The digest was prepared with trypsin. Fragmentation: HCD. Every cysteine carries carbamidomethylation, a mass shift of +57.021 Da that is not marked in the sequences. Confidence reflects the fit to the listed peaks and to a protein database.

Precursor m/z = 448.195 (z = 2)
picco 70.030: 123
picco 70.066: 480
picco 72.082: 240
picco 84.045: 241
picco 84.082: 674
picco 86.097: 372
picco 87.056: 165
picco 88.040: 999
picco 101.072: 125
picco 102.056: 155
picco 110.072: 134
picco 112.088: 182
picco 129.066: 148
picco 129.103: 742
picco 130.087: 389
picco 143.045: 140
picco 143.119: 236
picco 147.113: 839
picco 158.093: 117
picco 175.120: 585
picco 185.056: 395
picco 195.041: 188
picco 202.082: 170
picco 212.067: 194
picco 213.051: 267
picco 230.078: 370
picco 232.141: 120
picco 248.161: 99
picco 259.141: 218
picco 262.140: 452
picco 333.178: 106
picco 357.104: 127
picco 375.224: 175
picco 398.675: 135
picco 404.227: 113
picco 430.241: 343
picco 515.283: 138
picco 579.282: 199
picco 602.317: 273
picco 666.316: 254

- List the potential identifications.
  DNSGM[+15.9949]IDK (high)

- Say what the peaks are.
  imm(K-NH3) 84.08
imm(L/I) 86.10
imm(N) 87.06
a1 88.04
y1-H2O 129.10
y1-NH3 130.09
y1 147.11
a2 202.08
b2-H2O 212.07
b2-NH3 213.05
b2 230.08
y2 262.14
b4-NH3 357.10
y3 375.22
y5-CH4SO 515.28
y5 579.28
y6-CH4SO 602.32
y6 666.32

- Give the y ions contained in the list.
  y1, y2, y3, y5 and y6.